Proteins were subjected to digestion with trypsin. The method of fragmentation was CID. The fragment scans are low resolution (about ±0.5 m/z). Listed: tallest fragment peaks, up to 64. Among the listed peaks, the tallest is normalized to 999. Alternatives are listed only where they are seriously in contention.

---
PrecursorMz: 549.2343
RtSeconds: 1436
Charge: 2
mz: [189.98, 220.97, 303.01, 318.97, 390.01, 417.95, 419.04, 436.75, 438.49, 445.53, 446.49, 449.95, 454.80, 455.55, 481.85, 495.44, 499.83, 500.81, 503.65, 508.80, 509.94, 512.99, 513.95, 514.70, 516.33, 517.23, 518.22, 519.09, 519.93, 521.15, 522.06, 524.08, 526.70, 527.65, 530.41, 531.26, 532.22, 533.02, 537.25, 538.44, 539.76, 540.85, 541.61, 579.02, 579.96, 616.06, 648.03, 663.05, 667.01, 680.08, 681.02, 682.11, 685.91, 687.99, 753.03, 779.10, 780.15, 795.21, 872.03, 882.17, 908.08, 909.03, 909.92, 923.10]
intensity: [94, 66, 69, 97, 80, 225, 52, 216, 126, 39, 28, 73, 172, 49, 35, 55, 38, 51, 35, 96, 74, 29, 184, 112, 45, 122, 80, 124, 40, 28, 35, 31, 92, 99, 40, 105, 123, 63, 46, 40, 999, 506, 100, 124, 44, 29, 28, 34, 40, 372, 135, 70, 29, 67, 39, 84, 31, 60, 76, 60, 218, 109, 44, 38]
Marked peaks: 303.01: y2 +QR, 449.95: y3 +M(+15.99), 579.02: y4 +E, 680.08: y5 +T, 779.10: y6 +V, 908.08: y7 +E, 454.80: y7++, 189.98: b1 +(+42.01)-M(+15.99), 318.97: b2 +E, 417.95: b3 +V, 519.09: b4 +T, 648.03: b5 +E, 795.21: b6 +M(+15.99), 923.10: b7 +Q, 663.05: y5-NH3, 390.01: a3, 539.76: precursor-H2O++, 419.04: b3 iso1, 519.93: b4 iso1, 579.96: y4 iso1, 681.02: y5 iso1, 780.15: y6 iso1, 909.03: y7 iso1
Peptide candidates: {"(+42.01)-M(+15.99)EVTEM(+15.99)QR": "near certain, 99%"}
Theoretical neutral mass: 1096.4529 Da; Error: +1.0 ppm; Intensity explained: 50%; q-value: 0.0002; Neutral mass: 1096.454 Da